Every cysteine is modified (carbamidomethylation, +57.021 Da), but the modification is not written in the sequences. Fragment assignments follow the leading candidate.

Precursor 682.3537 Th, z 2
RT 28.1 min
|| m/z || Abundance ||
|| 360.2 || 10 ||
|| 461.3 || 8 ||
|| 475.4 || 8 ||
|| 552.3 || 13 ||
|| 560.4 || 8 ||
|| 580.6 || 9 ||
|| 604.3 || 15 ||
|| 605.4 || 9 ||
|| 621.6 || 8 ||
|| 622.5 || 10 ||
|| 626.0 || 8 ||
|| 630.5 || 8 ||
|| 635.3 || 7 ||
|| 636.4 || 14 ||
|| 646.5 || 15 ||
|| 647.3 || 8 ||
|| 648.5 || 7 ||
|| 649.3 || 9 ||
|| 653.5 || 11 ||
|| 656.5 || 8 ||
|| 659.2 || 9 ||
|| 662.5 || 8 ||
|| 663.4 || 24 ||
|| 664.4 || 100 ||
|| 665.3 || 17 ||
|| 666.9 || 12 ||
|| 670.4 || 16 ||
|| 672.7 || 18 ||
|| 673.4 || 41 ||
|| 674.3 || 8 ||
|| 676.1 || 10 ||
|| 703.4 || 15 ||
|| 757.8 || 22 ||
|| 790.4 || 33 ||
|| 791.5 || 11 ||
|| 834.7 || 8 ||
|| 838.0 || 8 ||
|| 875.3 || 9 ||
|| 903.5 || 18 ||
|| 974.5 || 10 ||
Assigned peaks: b4 = 461.3, y3 = 475.4, y9++ = 552.3, y4 = 604.3, y10++ = 626.0, precursor-H2O++ = 673.4, y5 = 703.4, y6 = 790.4, y6 iso1 = 791.5, y7 = 903.5, y8 = 974.5
Top candidate: LFEALSVEYHR
ID confidence: 0.99
Mods: none; Molecular formula: C63H94N16O18; Calculated mass: 1362.6932 Da; Precursor error: -0.3 ppm; Explained intensity: 30%; Precursor neutral mass: 1362.693 Da; Order not shown by the fragments: Y9-R11

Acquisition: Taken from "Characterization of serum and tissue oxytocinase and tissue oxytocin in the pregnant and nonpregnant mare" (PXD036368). The analysed material came from Equus caballus. The protease here was trypsin. Instrument | Orbitrap Fusion. Fragment tolerance: 0.5 m/z.